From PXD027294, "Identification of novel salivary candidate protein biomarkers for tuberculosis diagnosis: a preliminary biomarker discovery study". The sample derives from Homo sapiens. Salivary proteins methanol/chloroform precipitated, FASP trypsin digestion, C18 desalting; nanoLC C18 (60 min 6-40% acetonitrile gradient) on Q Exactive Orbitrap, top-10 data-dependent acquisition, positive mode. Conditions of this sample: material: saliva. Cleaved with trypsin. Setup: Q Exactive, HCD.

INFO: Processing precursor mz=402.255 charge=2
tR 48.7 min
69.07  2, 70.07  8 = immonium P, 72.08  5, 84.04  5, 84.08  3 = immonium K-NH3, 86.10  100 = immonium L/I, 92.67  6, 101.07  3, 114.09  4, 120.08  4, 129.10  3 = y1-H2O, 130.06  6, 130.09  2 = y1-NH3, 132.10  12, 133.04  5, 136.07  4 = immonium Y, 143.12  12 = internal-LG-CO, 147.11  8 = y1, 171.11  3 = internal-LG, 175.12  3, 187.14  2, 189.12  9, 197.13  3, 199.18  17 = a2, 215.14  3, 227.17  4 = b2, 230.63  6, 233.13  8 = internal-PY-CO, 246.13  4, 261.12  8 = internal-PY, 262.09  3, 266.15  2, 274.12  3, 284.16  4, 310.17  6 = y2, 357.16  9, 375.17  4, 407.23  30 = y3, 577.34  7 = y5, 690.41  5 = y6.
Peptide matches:
1) ILGIPYK - 0.98
PTMs: none; Chemical formula: C40H66N8O9; Bonds covered: 5 of 6; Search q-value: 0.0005; Protein: Serpin B13 (SERPINB13, Q9UIV8); Residues: 232-238; Protein's organism: Homo sapiens; Observed mass: 802.495 Da; Order not shown by the fragments: G3-I4